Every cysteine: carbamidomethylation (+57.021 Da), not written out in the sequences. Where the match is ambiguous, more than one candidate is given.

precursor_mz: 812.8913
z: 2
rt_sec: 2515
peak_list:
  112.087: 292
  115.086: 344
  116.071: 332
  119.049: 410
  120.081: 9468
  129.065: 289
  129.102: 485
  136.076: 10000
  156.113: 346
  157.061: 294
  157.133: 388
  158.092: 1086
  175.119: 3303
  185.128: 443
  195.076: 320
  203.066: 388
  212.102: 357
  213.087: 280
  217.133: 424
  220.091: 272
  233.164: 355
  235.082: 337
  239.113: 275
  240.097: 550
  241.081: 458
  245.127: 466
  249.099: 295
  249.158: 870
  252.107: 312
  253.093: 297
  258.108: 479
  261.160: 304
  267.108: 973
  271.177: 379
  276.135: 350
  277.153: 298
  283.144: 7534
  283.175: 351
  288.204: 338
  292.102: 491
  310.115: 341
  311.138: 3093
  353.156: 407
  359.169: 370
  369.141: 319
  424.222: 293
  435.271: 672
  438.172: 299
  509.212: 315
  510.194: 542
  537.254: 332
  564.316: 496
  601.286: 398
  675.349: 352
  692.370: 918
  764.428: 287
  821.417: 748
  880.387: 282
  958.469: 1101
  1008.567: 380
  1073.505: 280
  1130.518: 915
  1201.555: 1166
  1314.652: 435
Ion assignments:
175.119  y1
288.204  y2
435.271  y3
564.316  y4
692.370  y5
821.417  y6
958.469  y7
1073.505  y8
537.254  y8++
1130.518  y9
1201.555  y10
601.286  y10++
1314.652  y11
311.138  b2
424.222  b3
158.092  y1-NH3
271.177  y2-NH3
675.349  y5-NH3
283.144  a2
129.065  internal-AG
157.133  internal-LA-CO
185.128  internal-LA
233.164  internal-FL-CO
239.113  internal-HE-CO
240.097  internal-EQ-H2O
249.099  internal-HE-H2O
249.158  internal-YL-CO
253.093  internal-N[+0.9840]H
258.108  internal-EQ
261.160  internal-FL
267.108  internal-HE
277.153  internal-YL
310.115  internal-GN[+0.9840]H
510.194  internal-N[+0.9840]HEQ
112.087  immonium R-NH3
120.081  immonium F
136.076  immonium Y
Candidate sequences:
#1 FYLAGN[+0.9840]HEQEFLR (prob. 99%)
Modified residues: deamidation on N6
Theoretical neutral mass: 1623.7682 Da
Error: -0.1 ppm
Matched intensity: 84%
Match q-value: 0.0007
Neutral mass: 1623.768 Da
Order not shown by the fragments: F1-Y2

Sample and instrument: Proteolysis was carried out with trypsin. The peptide ions were fragmented by HCD.